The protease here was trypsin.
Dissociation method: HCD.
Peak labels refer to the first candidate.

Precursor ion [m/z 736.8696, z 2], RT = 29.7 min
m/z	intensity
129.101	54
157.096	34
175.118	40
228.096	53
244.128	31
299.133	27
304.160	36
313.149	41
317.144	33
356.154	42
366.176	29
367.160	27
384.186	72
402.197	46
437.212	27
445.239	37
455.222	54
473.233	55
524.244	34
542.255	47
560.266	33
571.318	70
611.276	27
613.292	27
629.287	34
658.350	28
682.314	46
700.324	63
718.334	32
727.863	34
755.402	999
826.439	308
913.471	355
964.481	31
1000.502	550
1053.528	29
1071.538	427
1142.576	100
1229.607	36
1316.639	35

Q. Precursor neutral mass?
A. Applying (m/z − 1.00728) × 2 yields 1471.725 Da.

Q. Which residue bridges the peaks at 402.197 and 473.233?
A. Observed difference: 71.036. Matching residue: alanine (A). Residue mass: 71.037.

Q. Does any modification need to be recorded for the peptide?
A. Negative.

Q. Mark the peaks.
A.
755.402,y7
1000.502,y10
1071.538,y11
913.471,y9
826.439,y8
1142.576,y12
384.186,b5-H2O
571.318,y5
700.324,b9-H2O
473.233,b6
455.222,b6-H2O
129.101,a2
542.255,b7-H2O
402.197,b5
313.149,b4-H2O
175.118,y1
445.239,a6
1229.607,y13
304.160,y2
1316.639,y14
727.863,precursor-H2O^2+
157.096,b2
629.287,b8-H2O
560.266,b7
317.144,SSAA internal
718.334,b9
244.128,b3
1053.528,y11-H2O
658.350,y6

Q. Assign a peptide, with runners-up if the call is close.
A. {"GVSSAASSAPSPAVER": "very high, 99%"}

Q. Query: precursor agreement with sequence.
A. Using the theoretical m/z of 736.8706, one obtains an error of -1.4 ppm.